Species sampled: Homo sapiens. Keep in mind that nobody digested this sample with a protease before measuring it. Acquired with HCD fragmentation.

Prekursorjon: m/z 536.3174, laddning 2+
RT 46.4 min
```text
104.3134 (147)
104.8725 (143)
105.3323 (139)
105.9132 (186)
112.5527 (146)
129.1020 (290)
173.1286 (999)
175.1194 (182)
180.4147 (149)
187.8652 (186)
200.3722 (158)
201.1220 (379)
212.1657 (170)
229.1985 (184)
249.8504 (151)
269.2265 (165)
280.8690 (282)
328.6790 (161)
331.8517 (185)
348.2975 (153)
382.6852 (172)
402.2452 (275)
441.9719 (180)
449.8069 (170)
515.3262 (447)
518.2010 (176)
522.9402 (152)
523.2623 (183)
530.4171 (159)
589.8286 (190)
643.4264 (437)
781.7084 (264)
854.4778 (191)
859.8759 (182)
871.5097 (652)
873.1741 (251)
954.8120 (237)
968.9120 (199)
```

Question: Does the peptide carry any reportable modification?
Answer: None.

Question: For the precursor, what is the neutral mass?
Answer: 1070.620 Da, calculated as (m/z − 1.00728) × 2.

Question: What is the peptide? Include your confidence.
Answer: SLNNKILNR 99%

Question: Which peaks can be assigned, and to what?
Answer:
a2+ 173.1286
y1+ 175.1194
b2+ 201.1220
y3+ 402.2452
y4+ 515.3262
y5+ 643.4264
y7-NH3+ 854.4778
y7+ 871.5097

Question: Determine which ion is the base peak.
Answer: mz=173.1286; ion=a2+; description=the first 2 residues (SL), charge 1+, minus CO

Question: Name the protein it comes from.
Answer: RecQ-mediated genome instability protein 1 (RMI1, Q9H9A7), residues 437 to 445.

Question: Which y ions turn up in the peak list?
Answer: y1, y3, y4, y5 and y7.